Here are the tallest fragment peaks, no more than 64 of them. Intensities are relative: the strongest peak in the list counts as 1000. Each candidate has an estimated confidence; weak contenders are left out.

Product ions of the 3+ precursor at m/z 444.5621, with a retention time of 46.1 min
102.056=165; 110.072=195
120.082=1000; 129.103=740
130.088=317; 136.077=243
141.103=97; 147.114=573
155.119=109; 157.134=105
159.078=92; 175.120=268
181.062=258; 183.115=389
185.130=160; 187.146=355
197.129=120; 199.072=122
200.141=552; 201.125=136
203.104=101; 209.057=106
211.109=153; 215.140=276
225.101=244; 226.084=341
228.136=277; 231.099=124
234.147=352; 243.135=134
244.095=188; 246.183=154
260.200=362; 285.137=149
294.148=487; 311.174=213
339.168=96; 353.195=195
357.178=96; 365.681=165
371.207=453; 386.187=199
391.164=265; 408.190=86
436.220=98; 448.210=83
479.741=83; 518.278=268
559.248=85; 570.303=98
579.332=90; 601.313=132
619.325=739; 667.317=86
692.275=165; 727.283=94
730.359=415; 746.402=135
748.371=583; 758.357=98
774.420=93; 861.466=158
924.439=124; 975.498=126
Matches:
1) ENINLETFHSK - 0.99
Modified residues: none; Calculated mass: 1330.6517 Da; Precursor mass error: +9.6 ppm; Neutral mass: 1330.664 Da; Residues the ladder does not order: E1-N2, N4-L5
Marked peaks:
- 120.082: F immonium
- 129.103: y1-18
- 619.325: y5
- 748.371: y6
- 147.114: y1
- 200.141: NI-28 internal
- 371.207: y3
- 730.359: y6-18
- 234.147: y2
- 226.084: b2-18
- 130.088: y1-17
- 228.136: NI internal
- 215.140: LE-28 internal
- 518.278: y4
- 225.101: HS internal
- 386.187: TFH internal
- 110.072: H immonium
- 353.195: y3-18
- 244.095: b2
- 365.681: y6-18(2+)
- 102.056: a1
- 285.137: FH internal
- 243.135: LE internal
- 601.313: y5-18
- 975.498: y8
- 231.099: ET internal
- 203.104: ET-28 internal
- 339.168: b3-18
- 357.178: b3
- 479.741: y8-17(2+)

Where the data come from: Cleavage enzyme: trypsin. Mass spectrometer: Orbitrap Fusion Lumos. Fragmentation method: HCD.